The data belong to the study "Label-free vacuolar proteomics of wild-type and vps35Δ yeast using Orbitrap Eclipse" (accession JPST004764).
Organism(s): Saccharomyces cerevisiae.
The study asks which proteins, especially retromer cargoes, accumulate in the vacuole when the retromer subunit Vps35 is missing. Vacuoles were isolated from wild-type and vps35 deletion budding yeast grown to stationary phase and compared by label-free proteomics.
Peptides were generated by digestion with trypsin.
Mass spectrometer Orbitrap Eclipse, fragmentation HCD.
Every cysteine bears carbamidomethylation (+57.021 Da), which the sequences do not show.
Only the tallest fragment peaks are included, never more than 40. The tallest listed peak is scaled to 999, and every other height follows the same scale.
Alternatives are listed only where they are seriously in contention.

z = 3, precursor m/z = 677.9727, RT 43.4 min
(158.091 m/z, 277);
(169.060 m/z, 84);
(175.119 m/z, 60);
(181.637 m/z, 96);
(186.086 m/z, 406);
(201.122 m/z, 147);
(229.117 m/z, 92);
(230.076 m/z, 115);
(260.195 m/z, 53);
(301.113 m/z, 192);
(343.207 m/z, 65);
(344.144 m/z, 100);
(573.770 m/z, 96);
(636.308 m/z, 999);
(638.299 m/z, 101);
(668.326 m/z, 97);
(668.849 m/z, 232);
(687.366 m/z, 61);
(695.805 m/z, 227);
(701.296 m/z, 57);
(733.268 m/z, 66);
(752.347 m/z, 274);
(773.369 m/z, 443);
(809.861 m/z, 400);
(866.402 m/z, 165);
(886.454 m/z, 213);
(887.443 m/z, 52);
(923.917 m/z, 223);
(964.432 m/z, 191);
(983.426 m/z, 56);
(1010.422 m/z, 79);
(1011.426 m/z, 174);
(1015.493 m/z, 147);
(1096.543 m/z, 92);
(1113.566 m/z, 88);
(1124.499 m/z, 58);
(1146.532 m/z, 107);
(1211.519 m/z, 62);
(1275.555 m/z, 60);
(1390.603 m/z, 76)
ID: NADLDLDEMELHPYNSR
Conf.: almost certain, 99%
PTMs: none; Formula: C85H130N24O32S; Calculated mass: 2030.9004 Da; Precursor mass error: -2.0 ppm; Bonds covered: 11 of 16; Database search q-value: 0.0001; Species: Saccharomyces cerevisiae; Measured neutral mass: 2030.896 Da; Order not fixed by the main ion series: N1-A2, D7-E8, P13-S16
Interpreted peaks:
158.09: a2
169.06: b2-NH3
175.12: y1
186.09: b2
201.12: int DL-CO
229.12: int DL
301.11: b3
344.14: int DLD
573.77: y9++
636.31: y5
695.81: y11++
752.35: y12++
773.37: y6
809.86: y13++
866.40: y14++
886.45: y7
923.92: y15++
1015.49: y8
1146.53: y9
1390.60: y11